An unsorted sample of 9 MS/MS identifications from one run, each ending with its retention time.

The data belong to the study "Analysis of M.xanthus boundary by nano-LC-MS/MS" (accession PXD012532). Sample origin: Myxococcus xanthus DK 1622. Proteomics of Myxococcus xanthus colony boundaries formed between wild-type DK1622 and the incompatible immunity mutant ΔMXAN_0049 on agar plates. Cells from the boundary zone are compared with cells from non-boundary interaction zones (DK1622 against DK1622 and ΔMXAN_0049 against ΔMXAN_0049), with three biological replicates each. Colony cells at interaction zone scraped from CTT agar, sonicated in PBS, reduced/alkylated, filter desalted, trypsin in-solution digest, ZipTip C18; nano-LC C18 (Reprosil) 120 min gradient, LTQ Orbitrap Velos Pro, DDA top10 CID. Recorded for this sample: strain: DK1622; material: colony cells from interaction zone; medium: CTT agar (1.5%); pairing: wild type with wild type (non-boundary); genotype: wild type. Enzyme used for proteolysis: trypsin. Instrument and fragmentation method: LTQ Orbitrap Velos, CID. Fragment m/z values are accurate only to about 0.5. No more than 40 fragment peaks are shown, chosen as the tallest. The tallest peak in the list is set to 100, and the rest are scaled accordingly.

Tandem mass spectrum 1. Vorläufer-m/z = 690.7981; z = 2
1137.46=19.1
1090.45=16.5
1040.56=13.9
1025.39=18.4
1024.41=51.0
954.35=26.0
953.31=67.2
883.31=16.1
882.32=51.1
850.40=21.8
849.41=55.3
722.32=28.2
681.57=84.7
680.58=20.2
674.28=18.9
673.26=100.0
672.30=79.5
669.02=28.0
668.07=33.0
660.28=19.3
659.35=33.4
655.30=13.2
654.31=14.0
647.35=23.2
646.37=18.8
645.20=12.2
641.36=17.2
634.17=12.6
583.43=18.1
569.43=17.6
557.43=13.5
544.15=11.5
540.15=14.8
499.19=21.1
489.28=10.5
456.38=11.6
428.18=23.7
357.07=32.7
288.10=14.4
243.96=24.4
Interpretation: DQLAAC(cam)GDC(cam)VGSK
Probability: 99%
Other possibilities: nothing close
Assigned peaks:
* 722.32 = y7
* 882.32 = y8
* 953.31 = y9
* 1024.41 = y10
* 1137.46 = y11
* 569.43 = y11^2
* 243.96 = b2
* 357.07 = b3
* 428.18 = b4
* 499.19 = b5
* 659.35 = b6
* 1090.45 = b10
* 681.57 = prec-H2O^2
* 883.31 = y8 isotope
* 954.35 = y9 isotope
* 1025.39 = y10 isotope
Retention time: 41.3 min

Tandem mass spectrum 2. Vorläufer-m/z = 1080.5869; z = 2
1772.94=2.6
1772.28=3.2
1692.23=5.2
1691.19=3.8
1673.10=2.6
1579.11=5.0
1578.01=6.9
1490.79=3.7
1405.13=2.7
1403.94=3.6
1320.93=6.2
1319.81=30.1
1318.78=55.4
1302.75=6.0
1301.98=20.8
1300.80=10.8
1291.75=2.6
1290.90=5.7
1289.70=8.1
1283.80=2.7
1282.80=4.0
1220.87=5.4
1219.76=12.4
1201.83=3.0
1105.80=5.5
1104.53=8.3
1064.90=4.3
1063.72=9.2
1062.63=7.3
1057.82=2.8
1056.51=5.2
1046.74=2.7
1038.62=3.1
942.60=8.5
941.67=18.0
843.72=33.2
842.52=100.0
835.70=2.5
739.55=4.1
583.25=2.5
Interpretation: VSALVLSSNGQYVPQEVELK
Probability: 99%
Other possibilities: nothing close
Assigned peaks:
* 842.52 = y7
* 941.67 = y8
* 1104.53 = y9
* 1289.70 = y11
* 1403.94 = y12
* 1490.79 = y13
* 1578.01 = y14
* 583.25 = b6
* 1056.51 = b11
* 1219.76 = b12
* 1318.78 = b13
* 1772.94 = y16-NH3
* 739.55 = b8-H2O
* 1038.62 = b11-H2O
* 1201.83 = b12-H2O
* 1300.80 = b13-H2O
* 942.60 = y8 isotope
* 1220.87 = b12 isotope
* 1290.90 = y11 isotope
* 1319.81 = b13 isotope
* 1405.13 = y12 isotope
* 1579.11 = y14 isotope
Retention time: 77.6 min

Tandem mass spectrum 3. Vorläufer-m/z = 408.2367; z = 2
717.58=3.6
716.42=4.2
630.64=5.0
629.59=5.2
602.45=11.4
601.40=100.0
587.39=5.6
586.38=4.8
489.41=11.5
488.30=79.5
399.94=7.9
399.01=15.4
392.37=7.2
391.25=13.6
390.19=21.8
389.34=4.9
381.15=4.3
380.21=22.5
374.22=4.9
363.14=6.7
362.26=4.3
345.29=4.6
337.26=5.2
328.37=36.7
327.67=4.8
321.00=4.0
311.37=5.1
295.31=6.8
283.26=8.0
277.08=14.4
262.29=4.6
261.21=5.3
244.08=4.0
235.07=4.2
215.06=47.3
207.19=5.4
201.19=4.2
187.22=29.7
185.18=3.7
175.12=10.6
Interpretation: DVIPFPK
Probability: 95%
Other possibilities: nothing close
Assigned peaks:
* 244.08 = y2
* 391.25 = y3
* 488.30 = y4
* 601.40 = y5
* 215.06 = b2
* 328.37 = b3
* 374.22 = y3-NH3
* 187.22 = a2
* 399.01 = prec-H2O^2
* 489.41 = y4 isotope
* 602.45 = y5 isotope
Retention time: 66.3 min

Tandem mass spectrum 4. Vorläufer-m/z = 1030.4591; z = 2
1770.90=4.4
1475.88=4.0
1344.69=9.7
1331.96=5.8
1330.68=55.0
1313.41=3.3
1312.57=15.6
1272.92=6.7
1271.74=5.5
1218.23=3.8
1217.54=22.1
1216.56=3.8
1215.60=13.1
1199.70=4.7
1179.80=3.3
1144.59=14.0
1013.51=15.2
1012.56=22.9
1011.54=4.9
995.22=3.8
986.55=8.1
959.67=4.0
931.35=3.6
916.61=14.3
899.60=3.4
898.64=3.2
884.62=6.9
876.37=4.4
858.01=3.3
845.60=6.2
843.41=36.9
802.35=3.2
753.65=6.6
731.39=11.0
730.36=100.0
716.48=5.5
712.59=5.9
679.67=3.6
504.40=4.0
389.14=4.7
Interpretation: DIIDQMEADGELPEDVDR
Probability: 99%
Other possibilities: nothing close
Assigned peaks:
* 389.14 = y3
* 504.40 = y4
* 730.36 = y6
* 843.41 = y7
* 1144.59 = y10
* 1215.60 = y11
* 1344.69 = y12
* 802.35 = y14^2
* 716.48 = b6
* 845.60 = b7
* 1217.54 = b11
* 1330.68 = b12
* 1770.90 = b16
* 1011.54 = y9-H2O
* 1012.56 = y9-NH3
* 899.60 = b8-NH3
* 1199.70 = b11-H2O
* 1312.57 = b12-H2O
* 916.61 = b8 or y16^2
* 731.39 = y6 isotope
* 1216.56 = y11 isotope
* 1313.41 = b12-H2O isotope
Retention time: 88.8 min

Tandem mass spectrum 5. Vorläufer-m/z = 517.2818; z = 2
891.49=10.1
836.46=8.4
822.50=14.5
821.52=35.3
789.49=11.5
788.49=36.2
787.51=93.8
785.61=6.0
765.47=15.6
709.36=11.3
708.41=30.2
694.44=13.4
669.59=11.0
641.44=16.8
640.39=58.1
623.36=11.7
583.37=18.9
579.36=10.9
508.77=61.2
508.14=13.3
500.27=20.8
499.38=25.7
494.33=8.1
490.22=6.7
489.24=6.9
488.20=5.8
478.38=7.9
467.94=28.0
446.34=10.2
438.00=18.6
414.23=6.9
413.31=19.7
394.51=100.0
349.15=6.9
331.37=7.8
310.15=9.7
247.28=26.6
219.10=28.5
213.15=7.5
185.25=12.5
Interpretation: VFFGGITHR
Probability: 99%
Other possibilities: nothing close
Assigned peaks:
* 413.31 = y3
* 583.37 = y5
* 640.39 = y6
* 787.51 = y7
* 394.51 = y7^2
* 467.94 = y8^2
* 247.28 = b2
* 623.36 = y6-NH3
* 219.10 = a2
* 694.44 = a7
* 508.77 = prec-H2O^2
* 414.23 = y3 isotope
* 641.44 = y6 isotope
* 788.49 = y7 isotope
Retention time: 59.3 min

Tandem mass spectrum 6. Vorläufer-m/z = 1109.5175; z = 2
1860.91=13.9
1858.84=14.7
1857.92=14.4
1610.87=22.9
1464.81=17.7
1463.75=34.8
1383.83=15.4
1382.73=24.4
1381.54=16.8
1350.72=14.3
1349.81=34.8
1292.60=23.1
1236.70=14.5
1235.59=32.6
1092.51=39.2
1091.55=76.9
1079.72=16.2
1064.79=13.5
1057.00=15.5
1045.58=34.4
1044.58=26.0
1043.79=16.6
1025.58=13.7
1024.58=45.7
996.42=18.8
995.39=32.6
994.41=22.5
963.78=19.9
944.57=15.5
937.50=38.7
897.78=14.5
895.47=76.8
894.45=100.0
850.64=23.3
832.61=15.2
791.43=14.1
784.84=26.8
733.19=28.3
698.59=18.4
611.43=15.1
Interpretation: DDTLYFNGGPNPTQSHLWR
Probability: 99%
Other possibilities: nothing close
Assigned peaks:
* 611.43 = y4
* 698.59 = y5
* 1024.58 = y8
* 1235.59 = y10
* 1292.60 = y11
* 1349.81 = y12
* 1463.75 = y13
* 1610.87 = y14
* 994.41 = y17^2
* 1857.92 = b17
* 1025.58 = y8 isotope
* 1236.70 = y10 isotope
* 1350.72 = y12 isotope
* 1464.81 = y13 isotope
* 1858.84 = b17 isotope
Retention time: 77.4 min

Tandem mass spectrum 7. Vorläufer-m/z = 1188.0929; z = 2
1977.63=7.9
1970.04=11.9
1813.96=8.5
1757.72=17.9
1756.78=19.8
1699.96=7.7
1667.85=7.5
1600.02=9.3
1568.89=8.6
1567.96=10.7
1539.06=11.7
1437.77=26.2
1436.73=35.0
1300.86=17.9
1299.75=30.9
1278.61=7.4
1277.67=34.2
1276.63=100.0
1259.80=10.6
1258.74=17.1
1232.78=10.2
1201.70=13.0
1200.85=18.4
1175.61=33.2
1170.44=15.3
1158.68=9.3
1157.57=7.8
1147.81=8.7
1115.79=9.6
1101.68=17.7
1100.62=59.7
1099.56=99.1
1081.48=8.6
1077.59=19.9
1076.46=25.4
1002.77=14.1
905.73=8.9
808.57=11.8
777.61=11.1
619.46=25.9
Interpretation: ITLAYDMMHVTPPQSAPDFIK
Probability: 99%
Other possibilities: nothing close
Assigned peaks:
* 619.46 = y5
* 777.61 = y7
* 905.73 = y8
* 1002.77 = y9
* 1099.56 = y10
* 1200.85 = y11
* 1299.75 = y12
* 1436.73 = y13
* 1567.96 = y14
* 1813.96 = y16
* 808.57 = b7
* 1076.46 = b9
* 1175.61 = b10
* 1276.63 = b11
* 1756.78 = b16
* 1157.57 = b10-H2O
* 1258.74 = b11-H2O
* 1667.85 = b15-H2O
* 1081.48 = y19^2 or y10-H2O
* 1077.59 = b9 isotope
* 1100.62 = y10 isotope
* 1201.70 = y11 isotope
* 1259.80 = b11-H2O isotope
* 1277.67 = b11 isotope
* 1300.86 = y12 isotope
* 1437.77 = y13 isotope
* 1568.89 = y14 isotope
* 1757.72 = b16 isotope
Retention time: 89.0 min

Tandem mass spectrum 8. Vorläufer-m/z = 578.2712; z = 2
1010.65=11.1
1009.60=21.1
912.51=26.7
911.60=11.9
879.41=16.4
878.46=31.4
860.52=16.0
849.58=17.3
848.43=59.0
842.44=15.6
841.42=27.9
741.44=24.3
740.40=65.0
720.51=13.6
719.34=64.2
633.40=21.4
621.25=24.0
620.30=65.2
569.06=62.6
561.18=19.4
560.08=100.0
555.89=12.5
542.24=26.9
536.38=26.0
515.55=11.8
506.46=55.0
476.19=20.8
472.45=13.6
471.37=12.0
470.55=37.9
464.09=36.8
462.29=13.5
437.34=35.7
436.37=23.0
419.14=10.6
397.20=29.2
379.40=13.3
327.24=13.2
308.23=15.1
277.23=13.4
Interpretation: SGYEVC(cam)EALK
Probability: 99%
Other possibilities: nothing close
Assigned peaks:
* 620.30 = y5
* 719.34 = y6
* 848.43 = y7
* 506.46 = y8^2
* 308.23 = b3
* 437.34 = b4
* 536.38 = b5
* 1009.60 = b9
* 419.14 = b4-H2O
* 878.46 = b8-H2O
* 569.06 = prec-H2O^2
* 621.25 = y5 isotope
* 720.51 = y6 isotope
* 849.58 = y7 isotope
* 879.41 = b8-H2O isotope
* 1010.65 = b9 isotope
Retention time: 55.7 min

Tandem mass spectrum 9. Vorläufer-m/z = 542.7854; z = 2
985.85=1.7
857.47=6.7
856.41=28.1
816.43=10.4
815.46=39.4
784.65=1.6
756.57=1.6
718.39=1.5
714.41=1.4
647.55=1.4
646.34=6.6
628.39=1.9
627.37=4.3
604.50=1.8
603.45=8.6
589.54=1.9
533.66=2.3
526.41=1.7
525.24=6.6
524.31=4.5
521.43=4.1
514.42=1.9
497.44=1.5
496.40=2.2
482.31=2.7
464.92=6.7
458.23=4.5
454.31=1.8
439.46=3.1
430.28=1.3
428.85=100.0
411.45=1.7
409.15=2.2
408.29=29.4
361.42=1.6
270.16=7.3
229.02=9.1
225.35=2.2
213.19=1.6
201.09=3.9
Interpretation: VEPLGMPWR
Probability: 99%
Other possibilities: nothing close
Assigned peaks:
* 458.23 = y3
* 646.34 = y5
* 856.41 = y7
* 428.85 = y7^2
* 229.02 = b2
* 439.46 = b4
* 496.40 = b5
* 627.37 = b6
* 201.09 = a2
* 857.47 = y7 isotope
Retention time: 75.3 min